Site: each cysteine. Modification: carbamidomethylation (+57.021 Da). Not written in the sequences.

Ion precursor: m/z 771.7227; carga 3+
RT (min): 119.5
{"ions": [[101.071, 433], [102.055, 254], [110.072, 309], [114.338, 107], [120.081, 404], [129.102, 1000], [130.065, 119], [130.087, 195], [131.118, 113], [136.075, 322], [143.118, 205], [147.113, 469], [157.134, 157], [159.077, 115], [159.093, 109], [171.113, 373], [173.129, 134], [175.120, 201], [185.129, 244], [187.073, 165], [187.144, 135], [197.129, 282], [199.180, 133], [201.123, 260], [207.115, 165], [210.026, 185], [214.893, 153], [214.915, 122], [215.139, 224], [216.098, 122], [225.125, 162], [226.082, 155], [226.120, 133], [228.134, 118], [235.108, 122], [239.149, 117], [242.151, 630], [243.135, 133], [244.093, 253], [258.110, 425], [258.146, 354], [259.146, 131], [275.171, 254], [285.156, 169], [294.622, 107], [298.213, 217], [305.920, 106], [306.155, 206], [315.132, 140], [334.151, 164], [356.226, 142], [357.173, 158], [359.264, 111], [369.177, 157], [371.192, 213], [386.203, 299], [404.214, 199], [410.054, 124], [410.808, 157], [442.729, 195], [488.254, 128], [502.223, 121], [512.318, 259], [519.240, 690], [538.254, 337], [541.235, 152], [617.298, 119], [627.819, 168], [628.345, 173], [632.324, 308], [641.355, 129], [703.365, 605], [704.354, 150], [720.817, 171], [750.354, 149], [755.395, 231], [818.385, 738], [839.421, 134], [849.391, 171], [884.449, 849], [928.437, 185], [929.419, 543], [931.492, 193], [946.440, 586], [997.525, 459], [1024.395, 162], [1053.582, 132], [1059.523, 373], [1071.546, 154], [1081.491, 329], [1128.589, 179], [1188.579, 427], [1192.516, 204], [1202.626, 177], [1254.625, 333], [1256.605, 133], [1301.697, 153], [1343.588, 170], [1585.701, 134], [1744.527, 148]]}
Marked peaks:
* 101.071 = Imm-Q
* 102.055 = Imm-E
* 129.102 = y1-H2O
* 130.087 = y1-NH3
* 147.113 = y1
* 258.146 = y2-NH3
* 275.171 = y2
* 285.156 = VQG internal
* 315.132 = QDA internal
* 356.226 = b3
* 371.192 = ELQ internal
* 386.203 = y3-H2O
* 404.214 = y3
* 442.729 = b8²⁺
* 502.223 = y4-NH3
* 512.318 = b5
* 519.240 = y4
* 627.819 = b11²⁺
* 632.324 = y5
* 641.355 = b6
* 703.365 = y6
* 755.395 = b7
* 818.385 = y7
* 884.449 = b8
* 928.437 = y8-H2O
* 929.419 = y8-NH3
* 946.440 = y8
* 997.525 = b9
* 1059.523 = y9
* 1188.579 = y10
* 1254.625 = b11
ID: KVQGVENELQEIQDAIDEQK
Match confidence: 0.99
Other contenders: n/a
Calculated mass: 2312.1496 Da
Share of listed intensity explained: 47%
Backbone bonds with an ion: 16 of 19
Protein match: Major facilitator superfamily (MFS) profile domain-containing protein (DPMN_120819, A0A9D4GP16)
Residues: 229-248
Measured neutral mass: 2312.146 Da
Stretches of unproven order: K1-Q3, G4-V5

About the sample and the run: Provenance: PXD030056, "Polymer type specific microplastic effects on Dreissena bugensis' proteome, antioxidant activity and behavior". The sample comes from Dreissena rostriformis bugensis. Conditions of this sample: material: digestive gland. The digestion used trypsin. Acquisition instrument: Q Exactive HF-X.